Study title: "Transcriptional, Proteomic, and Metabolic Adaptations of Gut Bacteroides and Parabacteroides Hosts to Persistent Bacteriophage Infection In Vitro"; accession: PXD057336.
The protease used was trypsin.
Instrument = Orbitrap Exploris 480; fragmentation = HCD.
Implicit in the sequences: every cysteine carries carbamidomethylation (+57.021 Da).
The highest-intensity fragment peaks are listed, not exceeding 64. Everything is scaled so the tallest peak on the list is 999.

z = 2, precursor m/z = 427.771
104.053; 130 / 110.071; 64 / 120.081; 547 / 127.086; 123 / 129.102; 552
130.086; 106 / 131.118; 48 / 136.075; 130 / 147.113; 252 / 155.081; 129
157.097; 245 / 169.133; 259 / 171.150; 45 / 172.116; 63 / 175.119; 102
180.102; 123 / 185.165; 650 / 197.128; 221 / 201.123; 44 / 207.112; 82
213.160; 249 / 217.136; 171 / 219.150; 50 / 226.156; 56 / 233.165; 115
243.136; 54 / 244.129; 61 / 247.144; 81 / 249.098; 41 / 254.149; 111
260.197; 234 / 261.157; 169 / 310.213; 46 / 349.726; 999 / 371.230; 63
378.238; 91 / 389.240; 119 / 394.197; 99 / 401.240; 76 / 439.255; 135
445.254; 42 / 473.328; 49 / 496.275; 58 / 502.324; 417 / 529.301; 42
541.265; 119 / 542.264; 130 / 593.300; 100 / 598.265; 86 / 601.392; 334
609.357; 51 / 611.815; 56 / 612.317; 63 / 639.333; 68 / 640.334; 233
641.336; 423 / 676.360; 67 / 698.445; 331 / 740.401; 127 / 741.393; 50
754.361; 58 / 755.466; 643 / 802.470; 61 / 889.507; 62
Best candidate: VGPVIELK [0.99]
Mods: none; Chemical formula: C40H71N9O11; Monoisotopic mass: 853.5273 Da; Intensity explained: 61%; Bonds covered: 7 of 7; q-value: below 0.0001; Observed mass: 853.527 Da
Peaks accounted for: 127.086 [internal GP-CO], 129.102 [a2], 130.086 [y1-NH3], 147.113 [y1], 155.081 [internal GP], 157.097 [b2], 169.133 [internal PV-CO], 185.165 [internal VI-CO], 197.128 [internal PV], 213.160 [internal VI], 226.156 [a3], 243.136 [internal IE], 254.149 [b3], 260.197 [y2], 310.213 [internal PVI], 349.726 [y6(2+)], 371.230 [y3-H2O], 378.238 [y7(2+)], 389.240 [y3], 439.255 [internal PVIE], 502.324 [y4], 601.392 [y5], 698.445 [y6], 755.466 [y7]